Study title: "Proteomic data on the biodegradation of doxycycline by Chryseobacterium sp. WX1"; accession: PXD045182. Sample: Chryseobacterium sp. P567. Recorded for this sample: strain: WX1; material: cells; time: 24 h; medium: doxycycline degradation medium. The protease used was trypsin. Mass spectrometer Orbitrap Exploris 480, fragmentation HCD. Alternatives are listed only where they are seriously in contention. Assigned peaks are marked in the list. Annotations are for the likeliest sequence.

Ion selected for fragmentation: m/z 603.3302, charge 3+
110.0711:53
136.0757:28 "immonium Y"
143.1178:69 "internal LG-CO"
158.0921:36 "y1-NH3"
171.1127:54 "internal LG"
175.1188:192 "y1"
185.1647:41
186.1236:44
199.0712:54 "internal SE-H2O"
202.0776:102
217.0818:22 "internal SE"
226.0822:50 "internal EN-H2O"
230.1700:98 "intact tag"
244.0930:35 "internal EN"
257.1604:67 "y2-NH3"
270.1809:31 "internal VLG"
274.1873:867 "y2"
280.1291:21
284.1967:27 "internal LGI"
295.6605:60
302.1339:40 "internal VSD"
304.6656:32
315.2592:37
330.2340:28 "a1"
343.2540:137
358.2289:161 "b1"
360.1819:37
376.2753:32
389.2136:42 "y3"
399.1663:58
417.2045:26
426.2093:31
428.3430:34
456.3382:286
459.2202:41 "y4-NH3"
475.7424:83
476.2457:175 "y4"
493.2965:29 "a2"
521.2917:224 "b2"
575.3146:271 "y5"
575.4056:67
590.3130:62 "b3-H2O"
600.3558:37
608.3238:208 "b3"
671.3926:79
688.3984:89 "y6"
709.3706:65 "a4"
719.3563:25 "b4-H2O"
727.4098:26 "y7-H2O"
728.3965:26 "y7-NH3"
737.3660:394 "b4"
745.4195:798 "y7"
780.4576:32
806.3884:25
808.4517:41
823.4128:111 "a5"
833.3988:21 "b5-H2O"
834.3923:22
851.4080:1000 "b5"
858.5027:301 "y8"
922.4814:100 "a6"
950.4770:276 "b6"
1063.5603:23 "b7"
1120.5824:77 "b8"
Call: [+229.1629]-QYSENVLGIVSDVR, confident, 99%
PTMs: a TMT 6/10/11-plex tag on the N-terminus; Matched intensity: 81%; Cleavages seen: 13 of 13; Precursor neutral mass: 1806.969 Da